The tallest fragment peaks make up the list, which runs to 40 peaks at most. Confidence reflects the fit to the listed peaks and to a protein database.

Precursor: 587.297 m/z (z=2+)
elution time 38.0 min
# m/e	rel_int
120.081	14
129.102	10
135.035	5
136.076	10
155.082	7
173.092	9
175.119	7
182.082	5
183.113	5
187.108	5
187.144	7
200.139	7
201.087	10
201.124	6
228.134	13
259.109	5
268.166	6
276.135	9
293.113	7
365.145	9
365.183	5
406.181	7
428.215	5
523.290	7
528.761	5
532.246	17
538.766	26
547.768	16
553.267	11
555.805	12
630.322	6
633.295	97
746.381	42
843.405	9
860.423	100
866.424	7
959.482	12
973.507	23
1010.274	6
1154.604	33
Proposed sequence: EAINITNNER, 0.99
Intensity explained: 58%; Backbone bonds with an ion: 6 of 9; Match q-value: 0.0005; Protein's organism: Homo sapiens; Residues whose order the peaks leave open: E1-A2, N7-E9
Assigned peaks: a2 = 173.092 | y1 = 175.119 | int. IN-CO = 200.139 | b2 = 201.087 | int. IN = 228.134 | y6-NH3²⁺ = 365.183 | b4 = 428.215 | b5-H2O = 523.290 | y4 = 532.246 | y5 = 633.295 | y6 = 746.381 | y7-NH3 = 843.405 | y7 = 860.423 | y8 = 973.507

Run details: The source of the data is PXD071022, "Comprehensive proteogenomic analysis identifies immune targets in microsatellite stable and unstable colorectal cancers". The sample derives from Homo sapiens. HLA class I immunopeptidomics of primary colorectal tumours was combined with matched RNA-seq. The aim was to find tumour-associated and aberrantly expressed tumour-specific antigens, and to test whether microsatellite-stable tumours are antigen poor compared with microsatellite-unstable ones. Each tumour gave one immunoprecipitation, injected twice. The sample: material: primary tumor tissue (colon); clinical group: colorectal adenocarcinoma; extract: HLA class I peptides (W6/32 immunoprecipitation). These peptides were analyzed without prior protease digestion. Recorded on Orbitrap Ascend.